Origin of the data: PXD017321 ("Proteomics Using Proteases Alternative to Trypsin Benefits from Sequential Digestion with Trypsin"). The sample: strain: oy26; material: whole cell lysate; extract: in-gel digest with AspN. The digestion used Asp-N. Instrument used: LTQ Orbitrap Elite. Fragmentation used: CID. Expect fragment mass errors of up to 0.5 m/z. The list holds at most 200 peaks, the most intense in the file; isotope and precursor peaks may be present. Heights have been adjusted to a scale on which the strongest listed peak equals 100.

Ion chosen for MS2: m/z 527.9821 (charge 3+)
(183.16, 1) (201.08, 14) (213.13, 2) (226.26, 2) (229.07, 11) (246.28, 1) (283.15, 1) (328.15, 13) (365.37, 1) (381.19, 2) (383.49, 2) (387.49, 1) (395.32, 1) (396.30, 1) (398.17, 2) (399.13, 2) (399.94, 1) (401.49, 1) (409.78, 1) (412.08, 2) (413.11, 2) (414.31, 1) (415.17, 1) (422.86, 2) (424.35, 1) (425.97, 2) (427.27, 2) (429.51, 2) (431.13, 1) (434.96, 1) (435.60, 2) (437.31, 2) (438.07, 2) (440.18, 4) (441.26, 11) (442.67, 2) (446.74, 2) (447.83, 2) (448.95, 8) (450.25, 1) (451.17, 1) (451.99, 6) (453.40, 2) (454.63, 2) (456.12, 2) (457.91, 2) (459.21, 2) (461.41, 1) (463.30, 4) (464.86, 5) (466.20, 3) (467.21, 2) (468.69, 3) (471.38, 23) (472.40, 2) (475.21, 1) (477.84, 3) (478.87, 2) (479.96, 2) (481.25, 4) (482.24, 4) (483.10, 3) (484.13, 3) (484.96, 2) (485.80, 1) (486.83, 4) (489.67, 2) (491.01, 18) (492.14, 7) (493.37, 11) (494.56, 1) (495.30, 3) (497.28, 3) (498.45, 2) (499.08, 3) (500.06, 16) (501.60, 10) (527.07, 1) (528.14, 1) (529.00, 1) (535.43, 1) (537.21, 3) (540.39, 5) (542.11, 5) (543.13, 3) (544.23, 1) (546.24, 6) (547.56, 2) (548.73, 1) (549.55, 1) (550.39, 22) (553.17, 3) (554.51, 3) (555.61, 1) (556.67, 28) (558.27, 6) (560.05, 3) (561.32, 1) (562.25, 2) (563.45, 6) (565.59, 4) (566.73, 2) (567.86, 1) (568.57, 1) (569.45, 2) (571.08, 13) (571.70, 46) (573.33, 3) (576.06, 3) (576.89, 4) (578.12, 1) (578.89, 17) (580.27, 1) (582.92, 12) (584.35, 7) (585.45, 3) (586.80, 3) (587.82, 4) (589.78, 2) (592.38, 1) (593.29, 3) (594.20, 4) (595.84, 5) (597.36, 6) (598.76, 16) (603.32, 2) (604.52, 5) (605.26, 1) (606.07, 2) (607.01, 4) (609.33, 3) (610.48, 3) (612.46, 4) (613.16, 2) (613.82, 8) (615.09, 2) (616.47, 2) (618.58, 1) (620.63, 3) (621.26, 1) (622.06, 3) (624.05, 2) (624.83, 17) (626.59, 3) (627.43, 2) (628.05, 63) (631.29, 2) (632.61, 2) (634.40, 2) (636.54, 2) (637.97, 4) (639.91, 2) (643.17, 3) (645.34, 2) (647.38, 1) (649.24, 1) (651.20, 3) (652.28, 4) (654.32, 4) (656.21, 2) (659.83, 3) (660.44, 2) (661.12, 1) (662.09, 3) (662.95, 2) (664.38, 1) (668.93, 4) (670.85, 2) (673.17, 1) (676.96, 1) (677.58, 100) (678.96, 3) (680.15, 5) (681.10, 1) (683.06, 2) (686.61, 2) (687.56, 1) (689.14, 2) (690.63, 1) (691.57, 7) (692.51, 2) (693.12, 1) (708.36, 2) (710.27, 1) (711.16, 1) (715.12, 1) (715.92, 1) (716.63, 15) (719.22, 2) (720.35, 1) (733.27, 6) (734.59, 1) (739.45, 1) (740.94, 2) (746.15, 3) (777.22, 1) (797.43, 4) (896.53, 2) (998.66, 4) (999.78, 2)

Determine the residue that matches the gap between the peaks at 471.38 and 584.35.
The step is 112.97; leucine or isoleucine (L/I) has residue mass 113.08 and matches it.

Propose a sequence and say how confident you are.
1) DIVLVGGSTRIPKVQ [0.99]

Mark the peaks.
201.08 a2, 229.07 b2, 328.15 b3, 441.26 b4, 471.38 y4, 472.40 y4 iso1, 491.01 b10-18^2, 493.37 y9^2, 500.06 b10^2, 540.39 b5, 556.67 b11^2, 571.70 y11^2, 584.35 y5, 585.45 y5 iso1, 597.36 b6, 628.05 y12^2, 654.32 b7, 677.58 y13^2

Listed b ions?
b2, b3, b4, b5, b6, b7, b10 and b11.